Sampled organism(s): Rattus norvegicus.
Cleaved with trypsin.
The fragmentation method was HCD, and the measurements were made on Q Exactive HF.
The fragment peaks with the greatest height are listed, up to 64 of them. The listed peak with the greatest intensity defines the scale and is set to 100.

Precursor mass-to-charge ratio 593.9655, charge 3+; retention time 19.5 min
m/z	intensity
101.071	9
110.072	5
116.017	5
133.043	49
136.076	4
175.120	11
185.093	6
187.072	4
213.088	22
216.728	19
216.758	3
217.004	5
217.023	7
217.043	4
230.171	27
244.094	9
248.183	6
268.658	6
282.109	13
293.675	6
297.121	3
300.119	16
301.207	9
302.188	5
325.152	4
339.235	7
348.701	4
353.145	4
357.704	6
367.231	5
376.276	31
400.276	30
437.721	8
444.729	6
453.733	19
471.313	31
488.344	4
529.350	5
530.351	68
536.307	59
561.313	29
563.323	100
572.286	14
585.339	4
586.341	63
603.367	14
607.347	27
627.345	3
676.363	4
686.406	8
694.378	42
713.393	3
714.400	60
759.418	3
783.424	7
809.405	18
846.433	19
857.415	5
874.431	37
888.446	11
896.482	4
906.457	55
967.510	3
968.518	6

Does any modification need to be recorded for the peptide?
Yes, as follows: a TMT 6/10/11-plex tag on the N-terminus, carbamidomethylation on C6, carbamidomethylation on C11 and a TMT 6/10/11-plex tag on K12.

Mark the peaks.
101.071: imm. Q
133.043: imm. C(cam)
185.093: int PD-CO
187.072: int AD
213.088: int PD
230.171: tag ion
244.094: int DQ
268.658: y2^2
282.109: int PDS-H2O
300.119: int PDS
301.207: b1
376.276: y1
400.276: b2
444.729: y6-H2O^2
453.733: y6^2
471.313: b3
536.307: y2
586.341: b4
607.347: y3
676.363: y4-H2O
686.406: a5
694.378: y4
714.400: b5
809.405: y5
846.433: a6
874.431: b6
888.446: y6-H2O
906.457: y6

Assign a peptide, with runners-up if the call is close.
* (tmt)-AVADQC(cam)PDSAC(cam)K(tmt) (very high)

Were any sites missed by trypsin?
No site was missed.

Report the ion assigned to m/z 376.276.
That's y1 at m/z 376.276, in other words the last residue (K), charge 1+.